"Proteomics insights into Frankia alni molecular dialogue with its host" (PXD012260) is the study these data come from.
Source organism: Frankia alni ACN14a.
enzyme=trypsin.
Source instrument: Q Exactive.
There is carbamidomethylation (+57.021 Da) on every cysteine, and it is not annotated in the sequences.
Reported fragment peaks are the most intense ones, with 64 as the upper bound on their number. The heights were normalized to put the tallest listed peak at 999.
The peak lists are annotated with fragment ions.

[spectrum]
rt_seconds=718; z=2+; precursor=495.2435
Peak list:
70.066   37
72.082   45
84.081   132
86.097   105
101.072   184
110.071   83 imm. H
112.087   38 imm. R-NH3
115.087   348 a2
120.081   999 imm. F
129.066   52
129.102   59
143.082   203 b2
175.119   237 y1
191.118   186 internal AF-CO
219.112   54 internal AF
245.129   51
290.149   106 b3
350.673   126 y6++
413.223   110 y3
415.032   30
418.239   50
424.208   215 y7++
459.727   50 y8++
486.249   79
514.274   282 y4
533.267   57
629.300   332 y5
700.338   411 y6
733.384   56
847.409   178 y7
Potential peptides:
* AAFADTHTR 99%
PTMs: none | Theoretical neutral mass: 988.4726 Da | Precursor mass error: -0.2 ppm | Bonds covered: 7 of 8 | Protein's organism: Frankia alni | Observed mass: 988.472 Da | Order taken from the database: H7-T8